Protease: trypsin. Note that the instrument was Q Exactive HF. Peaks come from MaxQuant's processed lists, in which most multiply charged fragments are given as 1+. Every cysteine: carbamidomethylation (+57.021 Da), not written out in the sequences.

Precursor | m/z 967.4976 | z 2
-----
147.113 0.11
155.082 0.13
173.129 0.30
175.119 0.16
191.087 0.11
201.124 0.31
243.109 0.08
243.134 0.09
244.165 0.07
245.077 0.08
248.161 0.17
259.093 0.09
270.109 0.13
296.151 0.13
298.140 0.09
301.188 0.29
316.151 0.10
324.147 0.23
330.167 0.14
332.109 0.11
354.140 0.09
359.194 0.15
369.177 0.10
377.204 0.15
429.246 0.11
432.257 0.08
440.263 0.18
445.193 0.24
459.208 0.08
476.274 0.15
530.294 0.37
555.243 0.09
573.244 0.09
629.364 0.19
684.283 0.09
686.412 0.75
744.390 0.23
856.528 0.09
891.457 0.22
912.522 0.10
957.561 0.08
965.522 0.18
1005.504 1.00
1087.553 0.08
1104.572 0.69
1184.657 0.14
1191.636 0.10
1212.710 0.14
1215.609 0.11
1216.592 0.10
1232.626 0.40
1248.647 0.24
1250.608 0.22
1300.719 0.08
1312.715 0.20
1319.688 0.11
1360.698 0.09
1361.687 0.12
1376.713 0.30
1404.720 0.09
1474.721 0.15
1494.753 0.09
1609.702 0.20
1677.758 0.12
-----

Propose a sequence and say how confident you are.
LSDELGAGSM[+15.9949]TGLPIVETK
Estimated probability: 99%

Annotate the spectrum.
147.113 -> y1 +K, 248.161 -> y2 +T, 377.204 -> y3 +E, 476.274 -> y4 +V, 686.412 -> y6 +PI, 957.561 -> y9 +TGL, 1191.636 -> y11 +SM[+15.9949], 1248.647 -> y12 +G, 1319.688 -> y13 +A, 1376.713 -> y14 +G, 201.124 -> b2 +LS, 316.151 -> b3 +D, 445.193 -> b4 +E, 359.194 -> y3-H2O, 1184.657 -> y12-CH4SO, 1312.715 -> y14-CH4SO, 298.140 -> b3-H2O, 173.129 -> a2, 330.167 -> int VET, 332.109 -> int SDE

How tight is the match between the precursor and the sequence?
The error is +4.8 ppm, given a calculated m/z of 967.4930.

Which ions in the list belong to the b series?
b2, b3 and b4.

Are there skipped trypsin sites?
No missed sites.